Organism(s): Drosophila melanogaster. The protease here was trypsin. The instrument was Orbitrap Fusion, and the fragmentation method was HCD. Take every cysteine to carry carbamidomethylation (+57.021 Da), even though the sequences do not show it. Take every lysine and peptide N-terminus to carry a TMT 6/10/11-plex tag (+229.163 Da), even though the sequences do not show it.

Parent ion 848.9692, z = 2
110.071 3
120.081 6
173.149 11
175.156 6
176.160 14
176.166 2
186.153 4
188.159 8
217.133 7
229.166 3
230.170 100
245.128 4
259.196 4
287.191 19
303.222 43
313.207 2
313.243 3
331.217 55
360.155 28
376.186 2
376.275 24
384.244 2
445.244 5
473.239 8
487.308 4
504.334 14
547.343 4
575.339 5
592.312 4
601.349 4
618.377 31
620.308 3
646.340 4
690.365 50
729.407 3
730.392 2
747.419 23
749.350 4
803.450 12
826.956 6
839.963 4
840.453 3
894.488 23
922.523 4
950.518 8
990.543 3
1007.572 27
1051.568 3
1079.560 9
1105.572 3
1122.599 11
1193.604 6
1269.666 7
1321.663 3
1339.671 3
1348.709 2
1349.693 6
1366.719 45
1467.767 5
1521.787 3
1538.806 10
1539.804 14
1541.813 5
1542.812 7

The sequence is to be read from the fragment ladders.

Precursor at m/z 848.9692 and 2+, hence neutral mass 1695.924 Da.

y ions read from the C-terminal end; the starting point is water plus a proton (19.018):
y1 376.275: +357.257 = K(+229.16)
y2 504.334: +128.059 = Q
y3 618.377: +114.043 = N
y4 747.419: +129.042 = E
y5 894.488: +147.069 = F
y6 1007.572: +113.084 = L/I
y7 1122.599: +115.027 = D
y8 1269.666: +147.067 = F
y9 1366.719: +97.053 = P
Step from the final y ion to the whole peptide (MH+): 330.21 = T with the terminal +229.16

Start at 1.007 (a proton) and follow the b series from the N-terminus:
b1 331.217: +330.210 = T with the terminal +229.16
b3 575.339: +244.122 = possibly F + P, or L/I + M
b4 690.365: +115.026 = D
b5 803.450: +113.085 = L/I
b6 950.518: +147.068 = F
b7 1079.560: +129.042 = E
b8 1193.604: +114.044 = N
b9 1321.663: +128.059 = Q
Last b -> MH+ - H2O (whole peptide): 357.26 = K(+229.16)

The peptide that matches is TPFDLFENQK, with a calculated mass of 1695.924 Da. These steps cannot tell L from I.

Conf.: very strong
Annotation: 120.081 = imm(F) | 217.133 = internal-PF-CO | 230.170 = whole tag | 245.128 = internal-PF | 303.222 = a1 | 331.217 = b1 | 360.155 = internal-PFD | 376.186 = internal-FDL | 376.275 = y1 | 473.239 = internal-PFDL | 487.308 = y2-NH3 | 504.334 = y2 | 547.343 = a3 | 575.339 = b3 | 601.349 = y3-NH3 | 618.377 = y3 | 620.308 = internal-PFDLF | 690.365 = b4 | 729.407 = y4-H2O | 730.392 = y4-NH3 | 747.419 = y4 | 749.350 = internal-PFDLFE | 803.450 = b5 | 839.963 = precursor-H2O++ | 840.453 = precursor-NH3++ | 894.488 = y5 | 922.523 = a6 | 950.518 = b6 | 990.543 = y6-NH3 | 1007.572 = y6 | 1051.568 = a7 | 1079.560 = b7 | 1105.572 = y7-NH3 | 1122.599 = y7 | 1193.604 = b8 | 1269.666 = y8 | 1321.663 = b9 | 1348.709 = y9-H2O | 1349.693 = y9-NH3 | 1366.719 = y9